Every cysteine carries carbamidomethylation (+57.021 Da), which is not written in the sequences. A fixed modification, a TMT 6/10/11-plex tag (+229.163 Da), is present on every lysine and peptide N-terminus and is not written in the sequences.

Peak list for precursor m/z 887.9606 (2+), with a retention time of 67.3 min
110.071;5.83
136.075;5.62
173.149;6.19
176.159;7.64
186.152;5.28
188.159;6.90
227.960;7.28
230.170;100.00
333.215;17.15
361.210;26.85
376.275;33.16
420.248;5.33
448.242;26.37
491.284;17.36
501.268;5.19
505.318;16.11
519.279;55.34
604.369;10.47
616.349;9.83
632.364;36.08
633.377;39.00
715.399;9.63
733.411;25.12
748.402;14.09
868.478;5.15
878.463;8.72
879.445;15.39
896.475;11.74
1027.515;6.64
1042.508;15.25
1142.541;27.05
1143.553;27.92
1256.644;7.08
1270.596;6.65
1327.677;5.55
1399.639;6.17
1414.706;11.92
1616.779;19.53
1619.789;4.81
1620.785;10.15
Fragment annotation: y1 +K 376.275 | y2 +E 505.318 | y3 +Q 633.377 | y4 +D 748.402 | y5 +M 879.445 | y6 +Y 1042.508 | y7 +T 1143.553 | y8 +I 1256.644 | y9 +A 1327.677 | y10 +S 1414.706 | b1 +M 361.210 | b2 +S 448.242 | b3 +A 519.279 | b4 +I 632.364 | b5 +T 733.411 | b6 +Y 896.475 | b7 +M 1027.515 | b8 +D 1142.541 | b9 +Q 1270.596 | b10 +E 1399.639 | y3-NH3 616.349 | b3-H2O 501.268 | b5-H2O 715.399 | b6-H2O 878.463 | a1 333.215 | a2 420.248 | a3 491.284 | a4 604.369 | a6 868.478 | Imm-Y 136.075 | intact tag 230.170
Top candidate: MSAITYMDQEK 0.99
Elemental formula: C71[13C]8H129N15[15N]2O24S2
Calculated mass: 1773.9047 Da
Mass error: +1.1 ppm
Share of listed intensity explained: 89%
Bond coverage: 10 of 10
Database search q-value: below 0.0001
Taxon: Drosophila melanogaster
Neutral mass: 1773.907 Da

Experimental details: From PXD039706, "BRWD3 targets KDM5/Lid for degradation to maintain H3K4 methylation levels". The sample was obtained from Drosophila melanogaster. Sample conditions: material: embryos; time: 18-24 h after egg laying; extract: anti-HA immunoprecipitation; mixed conditions: BRWD3-HA IP and Oregon-R control IP, 3 replicates each. The peptides result from digestion with trypsin. Instrument = Orbitrap Fusion; fragmentation = HCD.